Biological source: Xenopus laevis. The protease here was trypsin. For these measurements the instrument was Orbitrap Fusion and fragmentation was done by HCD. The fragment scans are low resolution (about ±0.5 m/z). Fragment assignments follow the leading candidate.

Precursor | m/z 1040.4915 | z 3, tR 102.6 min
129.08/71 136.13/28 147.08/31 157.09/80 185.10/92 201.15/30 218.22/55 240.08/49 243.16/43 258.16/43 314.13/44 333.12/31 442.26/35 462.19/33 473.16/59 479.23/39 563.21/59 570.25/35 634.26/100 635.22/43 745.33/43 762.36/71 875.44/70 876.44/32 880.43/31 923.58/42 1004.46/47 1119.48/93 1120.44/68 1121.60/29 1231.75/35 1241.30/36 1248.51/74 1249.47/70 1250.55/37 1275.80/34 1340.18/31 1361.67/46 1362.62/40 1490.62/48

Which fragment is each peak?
{"y1 +K": 147.08, "y2 +A": 218.22, "y3 +D": 333.12, "y4 +E": 462.19, "y5 +T": 563.21, "y6 +A": 634.26, "y7 +Q": 762.36, "y8 +L": 875.44, "y9 +E": 1004.46, "y10 +D": 1119.48, "y11 +E": 1248.51, "y12 +L": 1361.67, "y13 +E": 1490.62, "y22++": 1275.80, "b2 +AL": 185.10, "b3 +E": 314.13, "b4 +Q": 442.26, "b5 +Q": 570.25, "y1-H2O": 129.08, "y2-NH3": 201.15, "a2": 157.09, "y6 isotope": 635.22, "y8 isotope": 876.44, "y10 isotope": 1120.44, "y11 isotope": 1249.47, "y12 isotope": 1362.62}

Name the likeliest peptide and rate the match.
ALEQQAEEMKTQLEELEDELQATEDAK (secure)

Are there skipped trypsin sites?
1 (after K10).